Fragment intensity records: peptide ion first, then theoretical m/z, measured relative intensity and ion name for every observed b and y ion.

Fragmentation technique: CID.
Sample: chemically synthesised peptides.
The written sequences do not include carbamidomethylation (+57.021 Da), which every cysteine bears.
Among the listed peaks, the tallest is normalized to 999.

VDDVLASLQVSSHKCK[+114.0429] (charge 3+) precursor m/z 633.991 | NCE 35
215.103 [70] b2
261.156 [110] y1
330.130 [120] b3
343.674 [10] y4++
387.190 [20] y5++
421.186 [30] y2
429.198 [100] b4
430.706 [40] y6++
480.240 [30] y7++
542.282 [140] b5
544.269 [100] y8++
549.281 [60] y3
600.811 [80] y9++
613.319 [190] b6
644.327 [260] y10++
676.346 [40] b13++
679.846 [559] y11++
686.340 [20] y4
700.351 [30] b7
736.388 [999] y12++
740.394 [20] b14++
773.372 [40] y5
785.922 [150] y13++
813.435 [40] b8
820.409 [70] b15++
843.436 [699] y14++
860.404 [40] y6
900.949 [230] y15++
959.473 [10] y7
1040.562 [20] b10

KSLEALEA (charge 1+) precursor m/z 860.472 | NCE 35
329.218 [30] b3
458.261 [120] b4
529.298 [210] b5
642.382 [809] b6
645.345 [30] y6
732.377 [30] y7
771.425 [999] b7

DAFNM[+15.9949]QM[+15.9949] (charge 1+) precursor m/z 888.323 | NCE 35
294.112 [160] y2
334.140 [10] b3
441.147 [440] y3
448.183 [50] b4
555.190 [879] y4
595.218 [440] b5
702.259 [999] y5
723.277 [719] b6
773.296 [90] y6